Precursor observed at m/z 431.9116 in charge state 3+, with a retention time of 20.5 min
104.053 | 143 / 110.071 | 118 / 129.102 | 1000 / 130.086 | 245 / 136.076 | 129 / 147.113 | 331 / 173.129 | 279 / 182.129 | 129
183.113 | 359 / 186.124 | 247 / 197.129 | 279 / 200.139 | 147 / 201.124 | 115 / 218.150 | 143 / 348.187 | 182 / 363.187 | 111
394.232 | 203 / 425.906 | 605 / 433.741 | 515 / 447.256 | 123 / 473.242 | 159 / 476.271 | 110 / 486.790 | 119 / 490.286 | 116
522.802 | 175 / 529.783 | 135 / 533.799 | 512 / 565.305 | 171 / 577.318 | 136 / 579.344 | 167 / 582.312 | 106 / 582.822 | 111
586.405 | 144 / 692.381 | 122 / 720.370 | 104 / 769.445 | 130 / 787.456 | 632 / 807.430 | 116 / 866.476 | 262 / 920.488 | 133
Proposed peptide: QVSISYREIAK
Est. probability: 99%
Competing matches: none close
Precursor mass error: +3.2 ppm; Bond coverage: 5 of 10; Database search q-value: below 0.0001; Residues whose order the peaks leave open: Q1-V2, S5-I9
Fragment matches:
  129.102 y_1-H2O
  425.906 precursor-H2O+++
  433.741 y_7++
  533.799 y_9++
  147.113 y_1
  866.476 y_7
  130.086 y_1-NH3
  565.305 b_10-H2O++
  473.242 b_8-H2O++
  200.139 a_2
  218.150 y_2
  529.783 b_9-H2O++
  136.076 imm(Y)
  490.286 y_8++
  201.124 y_2-NH3

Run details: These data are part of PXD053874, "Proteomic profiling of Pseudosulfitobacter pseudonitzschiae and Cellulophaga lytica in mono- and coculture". The study's record names Cellulophaga lytica and Pseudosulfitobacter pseudonitzschiae. The enzyme used for digestion was trypsin. Acquisition details: instrument Orbitrap Exploris 480, fragmentation HCD.